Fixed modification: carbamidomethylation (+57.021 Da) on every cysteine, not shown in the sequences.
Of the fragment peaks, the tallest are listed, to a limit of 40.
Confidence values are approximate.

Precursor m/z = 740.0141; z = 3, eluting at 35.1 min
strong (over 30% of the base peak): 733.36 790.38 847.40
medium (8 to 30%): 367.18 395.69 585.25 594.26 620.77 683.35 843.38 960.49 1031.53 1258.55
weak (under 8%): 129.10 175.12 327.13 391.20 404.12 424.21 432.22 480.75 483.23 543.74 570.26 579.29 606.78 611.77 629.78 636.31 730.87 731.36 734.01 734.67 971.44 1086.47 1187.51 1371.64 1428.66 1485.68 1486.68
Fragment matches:
mz,ion
175.12,y1
367.18,y6^2
395.69,y7^2
404.12,internal CQD
424.21,y8^2
432.22,y3
480.75,y9^2
483.23,b3
543.74,b8^2
570.26,b4
579.29,y4
585.25,b9-H2O^2
594.26,b9^2
620.77,b10-H2O^2
629.78,b10^2
636.31,y5
683.35,b5
733.36,y6
734.01,precursor-H2O^3
790.38,y7
843.38,b6
847.40,y8
960.49,y9
971.44,b7
1031.53,y10
1086.47,b8
1187.51,b9
1258.55,b10
1371.64,b11
1428.66,b12
1485.68,b13
1486.68,b13+i
Peptide: RYYSICQDTALGGPGFQER (confidence 0.99)
Molecular formula: C96H144N28O31S
Calculated mass: 2217.0273 Da
Error: -3.1 ppm
Observed mass: 2217.020 Da
Stretches of unproven order: R1-Y3, Q17-E18

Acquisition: Conditions of this sample: run type: standard. Frag. method: HCD. The peptides are synthetic standards.